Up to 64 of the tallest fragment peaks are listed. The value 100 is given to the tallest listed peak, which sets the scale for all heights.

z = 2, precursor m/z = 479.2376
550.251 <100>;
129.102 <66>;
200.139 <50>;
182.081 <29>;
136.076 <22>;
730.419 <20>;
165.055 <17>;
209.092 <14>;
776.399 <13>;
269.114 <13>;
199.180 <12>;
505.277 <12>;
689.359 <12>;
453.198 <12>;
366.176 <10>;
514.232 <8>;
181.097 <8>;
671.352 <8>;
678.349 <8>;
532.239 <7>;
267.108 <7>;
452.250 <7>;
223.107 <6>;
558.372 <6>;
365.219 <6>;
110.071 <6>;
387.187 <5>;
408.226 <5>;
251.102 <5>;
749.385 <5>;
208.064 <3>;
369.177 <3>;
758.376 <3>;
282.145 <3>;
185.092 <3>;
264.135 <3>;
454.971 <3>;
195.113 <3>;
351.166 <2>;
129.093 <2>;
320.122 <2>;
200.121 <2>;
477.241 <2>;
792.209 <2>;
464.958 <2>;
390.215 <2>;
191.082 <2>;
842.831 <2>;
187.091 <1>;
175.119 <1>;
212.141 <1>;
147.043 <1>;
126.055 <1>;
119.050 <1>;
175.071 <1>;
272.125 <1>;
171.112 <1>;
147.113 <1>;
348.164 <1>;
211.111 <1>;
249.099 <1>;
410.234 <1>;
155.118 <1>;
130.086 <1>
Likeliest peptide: [Gln->pyro-Glu]-QPAKPPSSY (confident)
Error: +0.3 ppm
Share of listed intensity explained: 61%
Source protein: Forkhead box protein D4 (FOXD4, Q12950)
Protein positions: 101-109
Species: Homo sapiens
Precursor neutral mass: 956.461 Da
Residues whose order the peaks leave open: Q1-P2, P6-S7
Fragment annotation:
550.251 <100> <y(5)>;
129.102 <66> <unknown>;
200.139 <50> <int(AK)>;
182.081 <29> <y(1)>;
136.076 <22> <Imm-Y>;
730.419 <20> <unknown>;
165.055 <17> <unknown>;
209.092 <14> <b(2)>;
776.399 <13> <b(8)>;
269.114 <13> <y(2)>;
199.180 <12> <unknown>;
505.277 <12> <b(5)>;
689.359 <12> <b(7)>;
453.198 <12> <y(4)>;
366.176 <10> <unknown>;
514.232 <8> <unknown>;
181.097 <8> <a(2)>;
671.352 <8> <b(7)-H2O>;
678.349 <8> <y(6)>;
532.239 <7> <y(5)-H2O>;
267.108 <7> <unknown>;
452.250 <7> <unknown>;
223.107 <6> <unknown>;
558.372 <6> <unknown>;
365.219 <6> <unknown>;
110.071 <6> <unknown>;
387.187 <5> <unknown>;
408.226 <5> <b(4)>;
251.102 <5> <y(2)-H2O>;
749.385 <5> <y(7)>;
208.064 <3> <unknown>;
369.177 <3> <int(PPSS)>;
758.376 <3> <b(8)-H2O>;
282.145 <3> <int(PPS)>;
185.092 <3> <int(PS)>;
264.135 <3> <int(PPS-H2O)>;
454.971 <3> <unknown>;
195.113 <3> <int(PP)>;
351.166 <2> <unknown>;
129.093 <2> <unknown>;
320.122 <2> <unknown>;
200.121 <2> <unknown>;
477.241 <2> <unknown>;
792.209 <2> <unknown>;
464.958 <2> <unknown>;
390.215 <2> <b(4)-H2O>;
191.082 <2> <b(2)-H2O>;
842.831 <2> <unknown>;
187.091 <1> <unknown>;
175.119 <1> <unknown>;
212.141 <1> <unknown>;
147.043 <1> <unknown>;
126.055 <1> <unknown>;
119.050 <1> <unknown>;
175.071 <1> <int(SS)>;
272.125 <1> <int(PSS)>;
171.112 <1> <unknown>;
147.113 <1> <unknown>;
348.164 <1> <unknown>;
211.111 <1> <unknown>;
249.099 <1> <unknown>;
410.234 <1> <unknown>;
155.118 <1> <unknown>;
130.086 <1> <unknown>

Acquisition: The material is from Homo sapiens. The method of fragmentation was HCD.